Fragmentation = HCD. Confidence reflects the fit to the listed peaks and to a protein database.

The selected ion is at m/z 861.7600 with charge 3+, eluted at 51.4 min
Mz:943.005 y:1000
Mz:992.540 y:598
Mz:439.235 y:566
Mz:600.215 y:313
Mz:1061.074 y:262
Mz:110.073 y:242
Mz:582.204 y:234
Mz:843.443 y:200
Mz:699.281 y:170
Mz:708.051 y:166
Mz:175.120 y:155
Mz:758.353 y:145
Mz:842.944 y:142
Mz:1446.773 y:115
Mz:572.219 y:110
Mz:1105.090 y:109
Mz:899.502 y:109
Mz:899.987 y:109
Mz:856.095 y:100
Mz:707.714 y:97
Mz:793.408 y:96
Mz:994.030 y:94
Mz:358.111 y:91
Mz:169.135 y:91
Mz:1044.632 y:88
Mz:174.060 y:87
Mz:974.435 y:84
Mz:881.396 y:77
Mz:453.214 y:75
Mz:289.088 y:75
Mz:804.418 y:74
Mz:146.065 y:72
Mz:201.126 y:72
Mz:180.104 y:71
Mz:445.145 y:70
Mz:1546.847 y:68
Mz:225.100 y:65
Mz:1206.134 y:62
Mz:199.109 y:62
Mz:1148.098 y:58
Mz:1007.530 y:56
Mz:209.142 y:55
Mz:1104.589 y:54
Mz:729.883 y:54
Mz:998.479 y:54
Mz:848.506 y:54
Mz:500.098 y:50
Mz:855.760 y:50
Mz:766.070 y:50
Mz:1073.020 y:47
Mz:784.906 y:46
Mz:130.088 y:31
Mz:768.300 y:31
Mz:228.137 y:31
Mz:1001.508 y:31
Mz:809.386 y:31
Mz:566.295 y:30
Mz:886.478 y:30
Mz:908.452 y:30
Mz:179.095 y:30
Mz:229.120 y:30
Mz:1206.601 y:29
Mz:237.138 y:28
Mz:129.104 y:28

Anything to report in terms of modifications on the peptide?
Yes, namely acetylation on the N-terminus.

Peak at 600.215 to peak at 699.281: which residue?
The separation is 99.066, consistent with valine (V) at residue mass 99.068.

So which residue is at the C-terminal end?
R (arginine).

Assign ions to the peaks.
y1 at 175.120; y3 at 439.235; y6 at 758.353; y8 at 974.435; y13²⁺ at 793.408; y14²⁺ at 842.944; y15²⁺ at 899.502; y16²⁺ at 943.005; y17²⁺ at 992.540; y18²⁺ at 1061.074; y19²⁺ at 1104.589; y20²⁺ at 1148.098; b1 at 174.060; b2 at 289.088; b5 at 600.215; b6 at 699.281; b9 at 998.479; b19²⁺ at 1073.020; y13-NH3²⁺ at 784.906; b3-H2O at 358.111; b4-H2O at 445.145; b5-H2O at 582.204; b7-H2O at 768.300; b8-H2O at 881.396; a1 at 146.065; a5 at 572.219; precursor-H2O³⁺ at 855.760; precursor-NH3³⁺ at 856.095; internal SL at 201.126; internal HV-CO at 209.142; internal SH at 225.100; internal VQ at 228.137; internal HV at 237.138; imm. H at 110.073; y14²⁺ isotope at 843.443; y19²⁺ isotope at 1105.090

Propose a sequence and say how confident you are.
[+42.0106]-MDSSHVSLVQLTLRSEGFDTYR
Conf.: confident
Other contenders: none

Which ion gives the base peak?
What appears at m/z 943.005 is y16²⁺, namely the last 16 residues (SLVQLTLRSEGFDTYR), charge 2+.

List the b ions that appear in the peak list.
b1, b2, b5, b6, b9 and b19.